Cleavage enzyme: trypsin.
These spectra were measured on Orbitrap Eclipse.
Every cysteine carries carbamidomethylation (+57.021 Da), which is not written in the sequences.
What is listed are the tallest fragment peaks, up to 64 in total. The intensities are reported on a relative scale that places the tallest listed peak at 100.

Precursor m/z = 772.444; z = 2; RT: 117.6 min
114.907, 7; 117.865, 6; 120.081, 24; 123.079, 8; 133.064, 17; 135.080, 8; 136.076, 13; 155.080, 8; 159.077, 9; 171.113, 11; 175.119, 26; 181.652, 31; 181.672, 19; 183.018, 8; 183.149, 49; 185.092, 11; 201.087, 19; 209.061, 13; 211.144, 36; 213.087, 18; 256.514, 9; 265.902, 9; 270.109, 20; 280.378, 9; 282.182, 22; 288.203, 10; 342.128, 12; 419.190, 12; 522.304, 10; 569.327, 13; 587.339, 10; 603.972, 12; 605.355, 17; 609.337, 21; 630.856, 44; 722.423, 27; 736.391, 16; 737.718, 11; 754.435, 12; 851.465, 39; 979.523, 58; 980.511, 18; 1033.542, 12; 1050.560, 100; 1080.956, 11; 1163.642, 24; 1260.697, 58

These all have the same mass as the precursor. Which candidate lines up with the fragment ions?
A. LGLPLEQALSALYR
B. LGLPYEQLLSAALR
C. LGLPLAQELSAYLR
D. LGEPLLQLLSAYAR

Final answer: C, LGLPLAQELSAYLR.

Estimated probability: 99%
Identified fragments: 136.076: imm(Y), 159.077: int. SA, 171.113: b2, 175.119: y1, 183.149: int. LP-CO, 211.144: int. LP, 282.182: int. PLA, 288.203: y2, 522.304: y4, 609.337: y5, 630.856: y11++, 722.423: y6, 851.465: y7, 979.523: y8, 1033.542: y9-NH3, 1050.560: y9, 1163.642: y10, 1260.697: y11